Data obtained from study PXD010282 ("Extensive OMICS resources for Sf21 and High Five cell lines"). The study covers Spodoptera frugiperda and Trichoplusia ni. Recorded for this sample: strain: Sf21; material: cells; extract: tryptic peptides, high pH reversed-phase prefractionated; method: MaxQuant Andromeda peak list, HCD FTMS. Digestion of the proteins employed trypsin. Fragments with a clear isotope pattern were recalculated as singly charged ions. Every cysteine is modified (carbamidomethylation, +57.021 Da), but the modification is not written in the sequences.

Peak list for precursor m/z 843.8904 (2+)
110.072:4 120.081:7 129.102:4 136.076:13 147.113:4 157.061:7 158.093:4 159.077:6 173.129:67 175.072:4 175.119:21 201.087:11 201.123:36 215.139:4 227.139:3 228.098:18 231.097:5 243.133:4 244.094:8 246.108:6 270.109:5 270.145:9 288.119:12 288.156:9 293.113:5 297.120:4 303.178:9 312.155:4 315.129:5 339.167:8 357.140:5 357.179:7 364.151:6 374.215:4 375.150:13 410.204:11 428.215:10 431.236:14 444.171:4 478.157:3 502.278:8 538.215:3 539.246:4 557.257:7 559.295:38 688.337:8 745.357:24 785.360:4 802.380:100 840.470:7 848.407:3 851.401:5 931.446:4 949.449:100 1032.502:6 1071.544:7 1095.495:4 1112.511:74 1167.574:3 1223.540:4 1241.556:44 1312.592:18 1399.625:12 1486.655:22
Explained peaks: 949.449 y11 | 802.380 y10 | 1112.511 y12 | 173.129 a2 | 1241.556 y13 | 559.295 y7 | 201.123 b2 | 745.357 y9 | 1486.655 y16 | 175.119 y1 | 228.098 internal-SSA-H2O | 1312.592 y14 | 431.236 y5 | 136.076 Imm-Y | 375.150 internal-SSAE | 1399.625 y15 | 288.119 internal-SAE | 201.087 internal-AE | 428.215 b5-H2O | 303.178 y3 | 288.156 b3 | 270.145 b3-H2O | 502.278 y6 | 244.094 internal-GGE | 688.337 y8 | 557.257 b6-H2O | 157.061 internal-SS-H2O | 357.179 b4-H2O | 120.081 Imm-F | 159.077 internal-SA | 364.151 internal-AEY | 246.108 internal-SSA | 315.129 internal-GEGA | 270.109 internal-SAE-H2O | 293.113 internal-EY | 175.072 internal-SS | 1095.495 y12-NH3 | 374.215 y4 | 931.446 y11-H2O | 785.360 y10-NH3 | 158.093 y1-NH3 | 1223.540 y13-H2O
Candidates, best first:
- SISSAEYFGGEGAGAGAR, 0.99
Mods: none | Error: +1.0 ppm | Cleavages seen: 15 of 17 | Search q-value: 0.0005 | Residues the ladder does not order: S1-I2, G16-A17